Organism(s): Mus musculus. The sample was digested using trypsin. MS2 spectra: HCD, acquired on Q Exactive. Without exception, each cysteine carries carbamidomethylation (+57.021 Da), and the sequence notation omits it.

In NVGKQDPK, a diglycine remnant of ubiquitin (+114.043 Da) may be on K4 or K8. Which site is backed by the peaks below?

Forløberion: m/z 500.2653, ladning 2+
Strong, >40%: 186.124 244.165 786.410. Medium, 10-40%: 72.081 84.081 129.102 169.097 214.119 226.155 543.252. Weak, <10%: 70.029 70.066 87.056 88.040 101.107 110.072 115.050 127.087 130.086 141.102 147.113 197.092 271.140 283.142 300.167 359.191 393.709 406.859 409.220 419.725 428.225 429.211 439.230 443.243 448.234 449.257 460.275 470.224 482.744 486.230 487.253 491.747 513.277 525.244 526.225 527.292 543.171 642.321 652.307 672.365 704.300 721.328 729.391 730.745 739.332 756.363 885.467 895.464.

The modification resides on K4; written in full, NVGK[+114.0429]QDPK. It is K4, and not K8, that fits y1 at 147.113, y2 at 244.165 and b6 at 756.363.

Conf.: high
Annotated peaks:
ion	m/z
y1	147.113
y2	244.165
y3	359.191
y4	487.253
y5	729.391
y6	786.410
y6++	393.709
y7++	443.243
b2	214.119
b3	271.140
b4	513.277
b6	756.363
y1-H2O	129.102
y1-NH3	130.086
y2-H2O	226.155
y4-NH3	470.224
b2-NH3	197.092
b6-NH3	739.332
a1	87.056
a2	186.124
precursor-NH3++	491.747
int. GK[+114.0429]	300.167
int. GK[+114.0429]Q	428.225
int. K[+114.0429]QD	486.230
int. VGK[+114.0429]Q	527.292
int. GK[+114.0429]QD	543.252
immonium P	70.066
immonium V	72.081
immonium K-NH3	84.081
immonium D	88.040
immonium K	101.107